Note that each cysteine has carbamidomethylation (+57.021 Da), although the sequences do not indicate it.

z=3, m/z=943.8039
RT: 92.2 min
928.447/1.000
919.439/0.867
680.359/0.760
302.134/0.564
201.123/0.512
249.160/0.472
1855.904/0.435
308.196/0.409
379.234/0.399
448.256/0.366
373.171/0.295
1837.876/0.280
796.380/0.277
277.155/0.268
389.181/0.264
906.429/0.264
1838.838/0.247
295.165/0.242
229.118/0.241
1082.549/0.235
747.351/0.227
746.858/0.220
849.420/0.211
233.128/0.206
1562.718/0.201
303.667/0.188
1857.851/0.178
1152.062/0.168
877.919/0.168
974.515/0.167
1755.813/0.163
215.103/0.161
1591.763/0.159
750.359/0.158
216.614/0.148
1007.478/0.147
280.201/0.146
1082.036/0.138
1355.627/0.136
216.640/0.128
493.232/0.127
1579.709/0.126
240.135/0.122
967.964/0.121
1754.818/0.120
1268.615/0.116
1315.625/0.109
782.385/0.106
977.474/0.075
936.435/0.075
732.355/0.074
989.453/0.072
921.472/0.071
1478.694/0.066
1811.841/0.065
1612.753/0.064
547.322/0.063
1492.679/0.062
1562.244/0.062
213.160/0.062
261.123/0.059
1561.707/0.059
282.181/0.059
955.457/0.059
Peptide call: YITDKEVASGYQHVYTPPIASVDLY
Reliability: 0.99
Molecular formula: C131H193N29O41
Calculated monoisotopic mass: 2828.3909 Da
Error: -0.4 ppm
Intensity explained: 66%
Bond coverage: 12 of 24
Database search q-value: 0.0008
Protein: Threonine--tRNA ligase (thrS, Q8DT12)
Protein's organism: Streptococcus mutans
Precursor neutral mass: 2828.390 Da
Cleavage: one end was not made by the enzyme
Assigned peaks: 295.165 -> y2 +LY; 974.515 -> y9; 955.457 -> y17^2+; 277.155 -> b2 +YI; 493.232 -> b4 +TD; 750.359 -> b6 +KE; 849.420 -> b7 +V; 1355.627 -> b12; 1492.679 -> b13 +H; 746.858 -> b13^2+; 1591.763 -> b14 +V; 796.380 -> b14^2+; 1754.818 -> b15 +Y; 877.919 -> b15^2+; 1855.904 -> b16 +T; 928.447 -> b16^2+; 1082.036 -> b19^2+ +PPI; 1268.615 -> y23-NH3^2+; 732.355 -> b6-H2O; 1837.876 -> b16-H2O; 1838.838 -> b16-NH3; 919.439 -> b16-H2O^2+; 967.964 -> b17-H2O^2+; 1152.062 -> b21-H2O^2+; 249.160 -> a2; 201.123 -> int EV-CO; 215.103 -> int VD; 229.118 -> int EV; 282.181 -> int PIA; 302.134 -> int SVD; 308.196 -> int PPI; 373.171 -> int DKE; 379.234 -> int PPIA; 1755.813 -> b15 isotope

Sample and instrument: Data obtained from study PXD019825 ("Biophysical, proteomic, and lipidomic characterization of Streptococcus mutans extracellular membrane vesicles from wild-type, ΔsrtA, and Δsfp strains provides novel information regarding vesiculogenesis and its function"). Material from Streptococcus mutans serotype C was analysed. Experimental condition: material: cytoplasmic membrane; medium: Terleckyj defined medium; genotype: wild type. The digesting enzyme was trypsin. Source instrument: Q Exactive HF.